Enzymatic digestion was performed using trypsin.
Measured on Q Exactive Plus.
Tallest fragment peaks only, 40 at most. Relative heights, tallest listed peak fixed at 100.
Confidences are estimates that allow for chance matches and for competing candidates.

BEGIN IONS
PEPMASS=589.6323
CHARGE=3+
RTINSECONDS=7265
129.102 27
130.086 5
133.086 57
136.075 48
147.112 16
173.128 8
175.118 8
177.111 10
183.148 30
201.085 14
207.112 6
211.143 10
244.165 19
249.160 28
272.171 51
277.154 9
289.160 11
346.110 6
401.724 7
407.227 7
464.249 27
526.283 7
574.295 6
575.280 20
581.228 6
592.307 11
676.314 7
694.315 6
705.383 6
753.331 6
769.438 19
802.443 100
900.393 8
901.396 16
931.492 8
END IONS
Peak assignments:
147.112	y1
407.227	y3
464.249	y4
592.307	y5
705.383	y6
802.443	y7
401.724	y7^2+
931.492	y8
581.228	b5
694.315	b6
129.102	y1-H2O
130.086	y1-NH3
575.280	y5-NH3
676.314	b6-H2O
183.148	internal PI-CO
201.085	internal AE
211.143	internal PI
136.075	imm(Y)
Plausible peptides:
* QMSFSLAAEPIQGPYK (secure)
Mods: none
Precursor mass error: +2.4 ppm
Matched intensity: 56%
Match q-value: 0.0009
Measured neutral mass: 1765.875 Da
Order taken from the database: Q1-S5, P14-Y15